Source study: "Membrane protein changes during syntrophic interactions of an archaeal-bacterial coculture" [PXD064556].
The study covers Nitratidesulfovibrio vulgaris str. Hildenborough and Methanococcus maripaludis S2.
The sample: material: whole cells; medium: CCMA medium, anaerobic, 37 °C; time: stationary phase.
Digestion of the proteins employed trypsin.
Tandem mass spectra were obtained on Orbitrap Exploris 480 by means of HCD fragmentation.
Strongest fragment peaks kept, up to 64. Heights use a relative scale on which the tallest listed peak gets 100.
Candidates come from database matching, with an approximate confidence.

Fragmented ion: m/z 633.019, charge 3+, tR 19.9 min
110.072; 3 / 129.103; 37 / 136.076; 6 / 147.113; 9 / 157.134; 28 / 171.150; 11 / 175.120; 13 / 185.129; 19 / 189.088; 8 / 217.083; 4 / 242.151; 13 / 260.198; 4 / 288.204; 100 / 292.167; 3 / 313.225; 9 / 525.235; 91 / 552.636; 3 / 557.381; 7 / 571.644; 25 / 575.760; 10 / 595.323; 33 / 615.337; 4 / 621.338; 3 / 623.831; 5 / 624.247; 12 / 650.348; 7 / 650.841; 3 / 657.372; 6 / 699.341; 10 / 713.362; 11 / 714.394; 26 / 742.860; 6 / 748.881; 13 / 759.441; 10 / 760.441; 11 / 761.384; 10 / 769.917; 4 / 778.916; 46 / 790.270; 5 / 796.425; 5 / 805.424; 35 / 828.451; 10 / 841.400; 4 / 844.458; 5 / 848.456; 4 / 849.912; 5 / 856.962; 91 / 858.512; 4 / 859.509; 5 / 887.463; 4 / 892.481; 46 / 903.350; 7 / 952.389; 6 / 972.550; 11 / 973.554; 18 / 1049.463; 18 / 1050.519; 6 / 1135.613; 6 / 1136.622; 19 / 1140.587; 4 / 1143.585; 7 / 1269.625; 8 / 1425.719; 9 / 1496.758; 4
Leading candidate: LAGVEKRPWVEQTDIR, 99%
Formula: C84H137N25O25
Monoisotopic mass: 1896.0217 Da
Bonds covered: 10 of 15
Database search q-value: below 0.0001
Species: Nitratidesulfovibrio vulgaris
Precursor neutral mass: 1896.035 Da
Ions assigned:
157.134	a2
175.120	y1
185.129	b2
189.088	int TD-CO
217.083	int TD
242.151	b3
288.204	y2
552.636	y13^3+
571.644	y14^3+
595.323	y15^3+
650.348	y10^2+
714.394	y11^2+
761.384	y6
769.917	y12-H2O^2+
778.916	y12^2+
796.425	b14-H2O^2+
805.424	b14^2+
828.451	y13^2+
848.456	y14-NH3^2+
856.962	y14^2+
892.481	y15^2+
1143.585	y9
Probably co-isolated: KYNVSDAVLVR (2+, m/z 632.36): b2 292.167, y5 557.381, y7 759.441, y8 858.512, y9 972.550, y10 1135.613